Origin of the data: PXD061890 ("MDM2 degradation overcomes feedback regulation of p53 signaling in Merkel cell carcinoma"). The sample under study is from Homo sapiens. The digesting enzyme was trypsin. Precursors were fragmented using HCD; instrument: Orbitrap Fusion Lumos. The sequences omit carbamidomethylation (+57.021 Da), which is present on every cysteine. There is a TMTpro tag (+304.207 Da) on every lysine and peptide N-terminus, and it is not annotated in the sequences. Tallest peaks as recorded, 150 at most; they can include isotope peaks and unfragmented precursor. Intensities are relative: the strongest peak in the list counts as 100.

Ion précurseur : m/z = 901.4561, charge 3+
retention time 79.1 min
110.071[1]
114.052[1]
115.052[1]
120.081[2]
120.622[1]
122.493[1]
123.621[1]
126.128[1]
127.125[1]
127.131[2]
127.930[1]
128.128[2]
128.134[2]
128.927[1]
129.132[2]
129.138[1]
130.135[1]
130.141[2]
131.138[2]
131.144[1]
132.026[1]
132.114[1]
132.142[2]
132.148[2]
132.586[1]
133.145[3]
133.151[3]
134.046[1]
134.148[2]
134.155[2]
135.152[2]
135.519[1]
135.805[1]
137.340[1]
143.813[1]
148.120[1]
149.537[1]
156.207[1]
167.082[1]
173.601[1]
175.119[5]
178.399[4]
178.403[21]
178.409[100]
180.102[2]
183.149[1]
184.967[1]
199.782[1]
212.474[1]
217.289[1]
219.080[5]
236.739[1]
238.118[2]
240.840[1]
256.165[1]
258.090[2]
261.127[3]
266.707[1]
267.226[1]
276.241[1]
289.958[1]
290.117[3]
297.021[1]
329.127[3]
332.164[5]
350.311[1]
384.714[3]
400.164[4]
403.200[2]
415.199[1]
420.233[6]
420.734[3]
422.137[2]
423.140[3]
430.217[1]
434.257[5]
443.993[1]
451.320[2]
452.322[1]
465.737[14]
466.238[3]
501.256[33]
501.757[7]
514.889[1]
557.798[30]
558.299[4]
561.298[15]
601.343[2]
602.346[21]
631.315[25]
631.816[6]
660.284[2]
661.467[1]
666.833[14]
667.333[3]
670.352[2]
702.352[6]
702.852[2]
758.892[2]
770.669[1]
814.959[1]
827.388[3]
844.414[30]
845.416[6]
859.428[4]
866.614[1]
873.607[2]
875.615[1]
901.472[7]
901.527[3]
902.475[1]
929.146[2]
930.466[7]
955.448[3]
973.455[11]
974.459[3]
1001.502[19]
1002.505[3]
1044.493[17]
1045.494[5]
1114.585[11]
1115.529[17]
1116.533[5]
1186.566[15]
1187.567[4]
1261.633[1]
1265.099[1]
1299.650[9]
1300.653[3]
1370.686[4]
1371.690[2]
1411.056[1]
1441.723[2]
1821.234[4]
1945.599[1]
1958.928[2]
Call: EPAPCAALM[Oxidation]AALAAAEPADSGLER
Estimated confidence: 99%
Modifications: oxidation on M9; Molecular formula: C108[13C]7H189N29[15N]2O39S2; Monoisotopic mass: 2701.3376 Da; Precursor mass error: +3.3 ppm; Explained intensity: 43%; Bonds covered: 16 of 23; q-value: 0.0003; Source protein: Protein HGH1 homolog (HGH1, Q9BTY7); Position in protein: 134-157; Taxon: Homo sapiens; Neutral mass: 2701.346 Da; Residues whose order the peaks leave open: P2-A3, P4-C5, P17-D19, S20-E23
Explained peaks:
- y1+, 175.119
- y5+, 561.298
- y8+, 844.414
- y9+, 973.455
- y10+, 1044.493
- y11+, 1115.529
- y12+, 1186.566
- y13+, 1299.650
- y14+, 1370.686
- y15+, 1441.723
- b1+, 434.257
- b3+, 602.346
- b5+, 859.428
- b6+, 930.466
- b7+, 1001.502
- b8+, 1114.585
- y8-NH3+, 827.388
- y9-H2O+, 955.448
- a6+, 902.475
- internal AAL, 256.165
- internal M[Oxidation]AA, 290.117
- internal APC, 329.127
- internal ALM[Oxidation], 332.164
- internal APCA, 400.164
- internal AALM[Oxidation], 403.200
- internal PCAALM[Oxidation], 660.284
- tag reporter, 126.128
- tag reporter, 127.125
- tag reporter, 127.131
- tag reporter, 128.128
- tag reporter, 128.134
- tag reporter, 129.132
- tag reporter, 129.138
- tag reporter, 130.135
- tag reporter, 130.141
- tag reporter, 131.138
- tag reporter, 131.144
- tag reporter, 132.142
- tag reporter, 132.148
- tag reporter, 133.145
- tag reporter, 133.151
- tag reporter, 134.148
- tag reporter, 134.155
- tag reporter, 135.152
- y8+ isotope, 845.416
- y9+ isotope, 974.459
- b7+ isotope, 1002.505
- y10+ isotope, 1045.494
- y11+ isotope, 1116.533
- y12+ isotope, 1187.567
- y13+ isotope, 1300.653
- y14+ isotope, 1371.690